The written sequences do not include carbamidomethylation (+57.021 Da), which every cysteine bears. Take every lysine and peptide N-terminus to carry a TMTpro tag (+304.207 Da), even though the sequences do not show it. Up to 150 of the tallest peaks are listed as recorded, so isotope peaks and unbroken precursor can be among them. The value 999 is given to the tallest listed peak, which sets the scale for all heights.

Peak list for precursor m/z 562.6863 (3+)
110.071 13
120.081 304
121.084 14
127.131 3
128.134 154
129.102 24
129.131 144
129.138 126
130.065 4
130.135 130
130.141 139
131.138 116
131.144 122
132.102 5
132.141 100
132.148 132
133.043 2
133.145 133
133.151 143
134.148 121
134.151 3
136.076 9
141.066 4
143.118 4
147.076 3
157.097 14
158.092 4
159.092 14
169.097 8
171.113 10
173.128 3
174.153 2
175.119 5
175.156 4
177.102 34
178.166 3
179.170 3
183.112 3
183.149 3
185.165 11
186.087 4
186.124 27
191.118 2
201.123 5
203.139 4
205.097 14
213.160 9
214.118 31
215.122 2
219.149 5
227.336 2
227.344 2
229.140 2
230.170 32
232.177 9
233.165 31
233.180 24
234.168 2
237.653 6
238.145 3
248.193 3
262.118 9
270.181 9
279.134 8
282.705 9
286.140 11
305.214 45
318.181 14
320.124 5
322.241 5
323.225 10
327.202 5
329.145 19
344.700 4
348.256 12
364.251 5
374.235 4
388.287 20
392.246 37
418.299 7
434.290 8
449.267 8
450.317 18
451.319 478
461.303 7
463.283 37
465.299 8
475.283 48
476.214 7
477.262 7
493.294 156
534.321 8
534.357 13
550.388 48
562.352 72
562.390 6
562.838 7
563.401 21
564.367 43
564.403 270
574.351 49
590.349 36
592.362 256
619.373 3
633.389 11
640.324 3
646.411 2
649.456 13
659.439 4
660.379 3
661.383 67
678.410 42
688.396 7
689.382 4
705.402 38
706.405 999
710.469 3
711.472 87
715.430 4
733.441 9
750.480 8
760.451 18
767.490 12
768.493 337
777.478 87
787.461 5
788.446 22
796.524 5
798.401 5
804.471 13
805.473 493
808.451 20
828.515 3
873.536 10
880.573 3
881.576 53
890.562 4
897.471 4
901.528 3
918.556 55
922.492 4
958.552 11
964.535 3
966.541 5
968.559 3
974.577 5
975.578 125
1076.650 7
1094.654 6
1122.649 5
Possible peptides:
* STVNVLGFLK (0.99)
Calculated mass: 1685.0373 Da
Precursor mass error: -0.1 ppm
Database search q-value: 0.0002
Stretches of unproven order: none
Peak identities: 120.08 immonium F, 121.08 immonium F iso1, 127.13 reporter ion, 128.13 reporter ion, 129.13 reporter ion, 129.14 reporter ion, 130.14 reporter ion, 130.14 reporter ion, 131.14 reporter ion, 131.14 reporter ion, 132.14 reporter ion, 132.15 reporter ion, 133.15 reporter ion, 133.15 reporter ion, 134.15 reporter ion, 134.15 reporter ion, 143.12 int. LG-CO, 171.11 int. LG, 173.13 int. TV-CO, 177.10 int. GF-CO, 183.11 int. TV-H2O, 185.17 int. VL-CO, 186.12 int. VN-CO, 201.12 int. TV, 205.10 int. GF, 213.16 int. VL, 214.12 int. VN, 215.12 int. VN iso1, 270.18 int. VLG, 282.71 y2(2+), 305.21 intact tag, 318.18 int. LGF, 327.20 int. NVL, 364.25 a1, 392.25 b1, 434.29 y1-NH3, 451.32 y1, 465.30 a2, 475.28 b2-H2O, 493.29 b2, 564.37 a3, 564.40 y2, 574.35 b3-H2O, 592.36 b3, 678.41 a4, 688.40 b4-H2O, 689.38 b4-NH3, 706.41 b4, 711.47 y3, 750.48 y4-H2O, 768.49 y4, 777.48 a5, 787.46 b5-H2O, 788.45 b5-NH3, 805.47 b5, 881.58 y5, 890.56 a6, 901.53 b6-NH3, 918.56 b6, 958.55 b7-NH3, 975.58 b7, 1094.65 a8, 1122.65 b8

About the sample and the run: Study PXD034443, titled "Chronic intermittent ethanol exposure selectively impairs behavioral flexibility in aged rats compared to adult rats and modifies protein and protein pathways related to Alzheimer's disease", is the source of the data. organism=Rattus norvegicus. Enzyme: trypsin. Measured on Q Exactive HF.